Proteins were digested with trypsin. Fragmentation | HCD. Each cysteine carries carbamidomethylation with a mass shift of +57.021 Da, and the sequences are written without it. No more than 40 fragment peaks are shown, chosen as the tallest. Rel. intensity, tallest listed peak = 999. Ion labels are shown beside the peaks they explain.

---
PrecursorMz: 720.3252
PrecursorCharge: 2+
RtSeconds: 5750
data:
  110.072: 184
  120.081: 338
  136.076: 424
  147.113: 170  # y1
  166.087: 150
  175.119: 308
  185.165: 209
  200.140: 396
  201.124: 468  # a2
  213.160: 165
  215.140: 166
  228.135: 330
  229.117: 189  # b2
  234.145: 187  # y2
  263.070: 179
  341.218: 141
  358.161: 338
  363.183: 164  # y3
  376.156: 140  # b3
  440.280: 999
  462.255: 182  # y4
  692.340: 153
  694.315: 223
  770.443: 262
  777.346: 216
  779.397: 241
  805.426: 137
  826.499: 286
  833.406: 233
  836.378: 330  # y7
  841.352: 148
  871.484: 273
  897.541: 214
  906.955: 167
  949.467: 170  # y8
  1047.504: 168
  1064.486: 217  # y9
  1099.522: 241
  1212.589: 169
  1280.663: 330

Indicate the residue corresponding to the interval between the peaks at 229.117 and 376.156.
The observed gap, 147.039, agrees with the residue mass of methionine (M) with oxidation, 147.035.

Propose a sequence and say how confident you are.
  DLM(ox)DLCDVVESK: firm

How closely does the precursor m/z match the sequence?
The mass error is +2.7 ppm, as the calculated m/z is 720.3233.

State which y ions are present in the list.
y1, y2, y3, y4, y7, y8 and y9.